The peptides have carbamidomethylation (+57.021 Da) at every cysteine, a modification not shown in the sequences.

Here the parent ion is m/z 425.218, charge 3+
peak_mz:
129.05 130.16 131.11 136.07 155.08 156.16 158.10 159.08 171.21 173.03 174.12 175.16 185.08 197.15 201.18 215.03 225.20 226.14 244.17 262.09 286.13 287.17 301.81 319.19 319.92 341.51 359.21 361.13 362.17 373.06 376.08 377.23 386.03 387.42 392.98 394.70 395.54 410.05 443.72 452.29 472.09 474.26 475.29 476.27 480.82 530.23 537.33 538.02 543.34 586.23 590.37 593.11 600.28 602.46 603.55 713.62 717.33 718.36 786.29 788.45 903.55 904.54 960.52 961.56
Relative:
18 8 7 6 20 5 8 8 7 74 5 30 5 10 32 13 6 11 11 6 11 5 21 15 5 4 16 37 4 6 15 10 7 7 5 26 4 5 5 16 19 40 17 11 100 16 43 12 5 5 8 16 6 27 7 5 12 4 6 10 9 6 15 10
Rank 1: AELGGEGDVLASR
Confidence: very likely, 95%
Formula: C52H88N16O21
Intensity explained: 43%
Backbone bonds with an ion: 6 of 12
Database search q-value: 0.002
From protein: AMP-binding protein (KEC54_21200, A0AAX3WDW5)
Protein positions: 198-210
Protein's organism: Methylorubrum extorquens
Precursor neutral mass: 1272.632 Da
Explained peaks:
a2 173.03
y1 175.16
b2 201.18
y2-H2O 244.17
y2 262.09
a3 286.13
y7²⁺ 359.21
y9²⁺ 452.29
y10²⁺ 480.82
y11²⁺ 537.33
y7 717.33
y7 M+1 718.36
y9 903.55
y9 M+1 904.54
y10 960.52
y10 M+1 961.56

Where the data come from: The specimen is from Methylorubrum extorquens PA1. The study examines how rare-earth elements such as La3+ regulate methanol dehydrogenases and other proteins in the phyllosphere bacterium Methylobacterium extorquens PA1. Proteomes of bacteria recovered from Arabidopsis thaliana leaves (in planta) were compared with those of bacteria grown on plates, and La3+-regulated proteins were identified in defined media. Recorded for this sample: strain: PA1; material: bacterial cells. The sample was digested using trypsin. Acquired on Orbitrap Fusion with HCD. The fragment scans are low resolution (about ±0.5 m/z).